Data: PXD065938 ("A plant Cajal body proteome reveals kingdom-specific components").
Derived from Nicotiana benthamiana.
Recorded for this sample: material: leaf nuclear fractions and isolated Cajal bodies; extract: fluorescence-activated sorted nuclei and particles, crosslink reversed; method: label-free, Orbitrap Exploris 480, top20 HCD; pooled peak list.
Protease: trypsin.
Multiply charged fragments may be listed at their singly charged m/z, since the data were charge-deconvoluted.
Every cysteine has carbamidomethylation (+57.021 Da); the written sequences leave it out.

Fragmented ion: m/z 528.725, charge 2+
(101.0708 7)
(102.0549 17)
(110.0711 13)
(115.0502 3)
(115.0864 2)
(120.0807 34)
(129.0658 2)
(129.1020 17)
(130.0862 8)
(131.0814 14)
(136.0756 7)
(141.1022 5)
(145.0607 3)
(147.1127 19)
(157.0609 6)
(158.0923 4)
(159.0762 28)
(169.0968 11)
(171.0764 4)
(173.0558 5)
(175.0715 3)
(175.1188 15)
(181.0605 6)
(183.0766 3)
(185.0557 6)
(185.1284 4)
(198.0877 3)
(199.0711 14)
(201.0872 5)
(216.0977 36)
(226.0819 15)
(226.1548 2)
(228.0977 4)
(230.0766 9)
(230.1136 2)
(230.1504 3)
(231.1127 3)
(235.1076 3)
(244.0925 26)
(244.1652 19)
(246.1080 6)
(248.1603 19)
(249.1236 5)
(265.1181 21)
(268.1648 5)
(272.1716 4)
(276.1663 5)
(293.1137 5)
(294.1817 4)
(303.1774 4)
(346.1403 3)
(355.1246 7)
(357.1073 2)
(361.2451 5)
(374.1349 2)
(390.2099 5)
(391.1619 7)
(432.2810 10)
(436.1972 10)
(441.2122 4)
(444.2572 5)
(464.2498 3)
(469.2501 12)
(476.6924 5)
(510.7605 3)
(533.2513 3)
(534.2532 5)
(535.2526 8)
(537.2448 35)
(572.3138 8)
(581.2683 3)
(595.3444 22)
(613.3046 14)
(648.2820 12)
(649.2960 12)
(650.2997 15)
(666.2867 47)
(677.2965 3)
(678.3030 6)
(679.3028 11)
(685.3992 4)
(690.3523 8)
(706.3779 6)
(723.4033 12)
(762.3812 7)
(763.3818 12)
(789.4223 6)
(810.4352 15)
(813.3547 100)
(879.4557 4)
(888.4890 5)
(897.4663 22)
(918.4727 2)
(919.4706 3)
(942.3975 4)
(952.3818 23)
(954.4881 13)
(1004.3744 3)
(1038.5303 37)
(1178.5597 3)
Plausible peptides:
* NEFETCTR (99%)
Mods: only the fixed ones; Molecular formula: C42H65N13O17S; Share of listed intensity explained: 35%; Residues whose order the peaks leave open: none
Explained peaks:
Imm-E 102.0549
Imm-F 120.0807
y_1-NH3 158.0923
y_1 175.1188
a_2 216.0977
b_2-H2O 226.0819
b_2 244.0925
y_2 276.1663
b_3-NH3 374.1349
b_3 391.1619
y_3 436.1972
y_4 537.2448
y_5-H2O 648.2820
y_5 666.2867
y_6 813.3547
y_7 942.3975